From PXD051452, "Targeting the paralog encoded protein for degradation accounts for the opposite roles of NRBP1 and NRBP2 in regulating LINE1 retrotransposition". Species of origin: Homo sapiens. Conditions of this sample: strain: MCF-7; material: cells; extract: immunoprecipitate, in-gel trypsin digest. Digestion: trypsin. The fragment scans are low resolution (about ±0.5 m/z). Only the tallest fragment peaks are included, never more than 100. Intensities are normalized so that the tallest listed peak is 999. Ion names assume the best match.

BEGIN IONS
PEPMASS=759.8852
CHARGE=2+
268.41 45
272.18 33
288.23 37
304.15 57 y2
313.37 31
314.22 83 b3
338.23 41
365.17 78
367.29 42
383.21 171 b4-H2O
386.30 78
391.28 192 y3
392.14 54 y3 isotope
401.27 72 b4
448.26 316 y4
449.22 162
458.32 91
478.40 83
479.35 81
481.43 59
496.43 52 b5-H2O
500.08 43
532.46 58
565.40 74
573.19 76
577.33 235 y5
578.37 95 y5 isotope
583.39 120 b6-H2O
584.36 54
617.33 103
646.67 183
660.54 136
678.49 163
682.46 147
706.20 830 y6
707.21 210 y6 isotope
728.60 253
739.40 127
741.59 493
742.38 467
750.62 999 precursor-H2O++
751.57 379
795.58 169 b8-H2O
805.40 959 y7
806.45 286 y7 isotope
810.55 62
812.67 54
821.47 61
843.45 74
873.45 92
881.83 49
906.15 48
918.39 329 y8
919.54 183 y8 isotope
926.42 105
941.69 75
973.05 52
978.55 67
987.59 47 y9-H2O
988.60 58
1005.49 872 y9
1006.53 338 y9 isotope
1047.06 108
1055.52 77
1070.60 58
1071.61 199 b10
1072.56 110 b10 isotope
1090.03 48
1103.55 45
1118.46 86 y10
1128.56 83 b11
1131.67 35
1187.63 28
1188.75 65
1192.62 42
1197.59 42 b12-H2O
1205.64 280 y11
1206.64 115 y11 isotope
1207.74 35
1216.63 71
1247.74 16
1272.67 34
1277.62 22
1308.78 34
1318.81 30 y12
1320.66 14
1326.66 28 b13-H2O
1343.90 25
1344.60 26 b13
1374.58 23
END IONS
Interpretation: Q[Deamidated]AISLSLVEEGSER, probability 99%
Chemical formula: C63H107N17O26 | Error: -1.0 ppm | Backbone bonds with an ion: 12 of 13 | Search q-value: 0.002 | Protein: Tight junction-associated protein 1 (TJAP1, Q5JTD0) | Position in protein: 356-369 | Order not fixed by the main ion series: Q1-A2